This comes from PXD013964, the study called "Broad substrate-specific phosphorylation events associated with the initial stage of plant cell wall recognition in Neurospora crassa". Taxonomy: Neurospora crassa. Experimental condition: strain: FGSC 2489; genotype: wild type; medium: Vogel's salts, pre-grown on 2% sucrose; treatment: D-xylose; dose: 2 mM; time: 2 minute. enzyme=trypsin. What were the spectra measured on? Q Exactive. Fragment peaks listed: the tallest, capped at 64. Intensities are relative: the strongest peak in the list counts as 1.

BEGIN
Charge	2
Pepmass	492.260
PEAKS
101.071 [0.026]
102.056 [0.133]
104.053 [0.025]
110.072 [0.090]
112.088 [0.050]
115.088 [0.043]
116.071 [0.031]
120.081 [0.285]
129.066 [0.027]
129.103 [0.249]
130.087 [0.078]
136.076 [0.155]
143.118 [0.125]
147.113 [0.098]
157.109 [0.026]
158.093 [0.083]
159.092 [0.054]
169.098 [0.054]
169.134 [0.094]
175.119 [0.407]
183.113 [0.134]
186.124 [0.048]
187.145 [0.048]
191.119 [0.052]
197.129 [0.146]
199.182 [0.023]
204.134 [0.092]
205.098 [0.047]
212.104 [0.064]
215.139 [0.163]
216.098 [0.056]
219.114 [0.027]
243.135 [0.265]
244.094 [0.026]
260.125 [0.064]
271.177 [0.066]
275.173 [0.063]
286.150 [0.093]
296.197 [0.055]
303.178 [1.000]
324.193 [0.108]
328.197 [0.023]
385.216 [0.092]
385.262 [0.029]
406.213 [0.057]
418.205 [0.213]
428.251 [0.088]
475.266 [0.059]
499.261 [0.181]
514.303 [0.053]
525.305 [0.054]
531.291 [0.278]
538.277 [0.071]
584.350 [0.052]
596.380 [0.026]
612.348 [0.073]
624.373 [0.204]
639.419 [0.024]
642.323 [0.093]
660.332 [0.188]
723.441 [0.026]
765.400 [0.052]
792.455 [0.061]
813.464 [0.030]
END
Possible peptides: {"[Gln->pyro-Glu]-QVLEIDQR": "very strong"}
PTMs: cyclisation to pyroglutamate on the N-terminus | Elemental formula: C42H70N12O15 | Monoisotopic mass: 982.5084 Da | Intensity explained: 42% | Protein's organism: Neurospora crassa | Observed mass: 982.505 Da | Stretches of unproven order: Q1-L3
Ion assignments: 101.071: immonium Q, 102.056: immonium E, 112.088: immonium R-NH3, 157.109: y1-H2O, 158.093: y1-NH3, 175.119: y1, 183.113: a2, 286.150: y2-NH3, 296.197: a3, 303.178: y2, 324.193: b3, 418.205: y3, 531.291: y4, 642.323: y5-H2O, 660.332: y5